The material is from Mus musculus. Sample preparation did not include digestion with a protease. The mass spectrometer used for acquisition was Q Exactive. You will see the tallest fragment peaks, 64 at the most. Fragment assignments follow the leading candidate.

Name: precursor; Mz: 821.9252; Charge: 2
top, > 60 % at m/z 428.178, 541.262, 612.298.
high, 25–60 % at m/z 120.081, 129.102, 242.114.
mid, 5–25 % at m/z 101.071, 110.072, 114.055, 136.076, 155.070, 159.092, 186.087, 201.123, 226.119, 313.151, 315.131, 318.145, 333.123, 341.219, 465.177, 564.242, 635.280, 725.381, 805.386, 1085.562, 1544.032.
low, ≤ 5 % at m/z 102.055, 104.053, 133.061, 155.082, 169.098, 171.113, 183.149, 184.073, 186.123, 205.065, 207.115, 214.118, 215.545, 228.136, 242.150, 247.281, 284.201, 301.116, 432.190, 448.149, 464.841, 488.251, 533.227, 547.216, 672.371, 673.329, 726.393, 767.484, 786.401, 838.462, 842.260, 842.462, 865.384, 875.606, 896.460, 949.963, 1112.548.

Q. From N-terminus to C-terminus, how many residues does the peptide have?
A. It has 16 residues.

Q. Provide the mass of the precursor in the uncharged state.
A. By the relation M = (m/z − 1.00728) × 2, M is 1641.836 Da.

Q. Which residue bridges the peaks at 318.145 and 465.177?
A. For a gap of 147.032, the match is methionine (M) with oxidation, with residue mass 147.035.

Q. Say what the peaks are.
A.
ion	m/z
y1	133.061
y3	318.145
y4	465.177
y5	564.242
y6	635.280
y8	805.386
b1	114.055
b2	242.114
b3	313.151
b4	428.178
b5	541.262
b6	612.298
b7	725.381
b8	838.462
y3-17	301.116
y4-17	448.149
y5-17	547.216
y11-17	1085.562
a2	214.118
internal IG	171.113
internal GQ	186.087
internal M(ox)G	205.065
internal GLA	242.150
internal QAD	315.131
internal M(ox)GQ	333.123
internal GLAV	341.219
internal VM(ox)GQ	432.190
Imm-Q	101.071
Imm-M	104.053

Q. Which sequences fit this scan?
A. (ac)-AQADIALIGLAVM(ox)GQN 99%

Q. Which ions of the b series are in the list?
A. b1, b2, b3, b4, b5, b6, b7 and b8.

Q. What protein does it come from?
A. 6-phosphogluconate dehydrogenase, decarboxylating (Pgd, Q9DCD0), residues 2 to 17.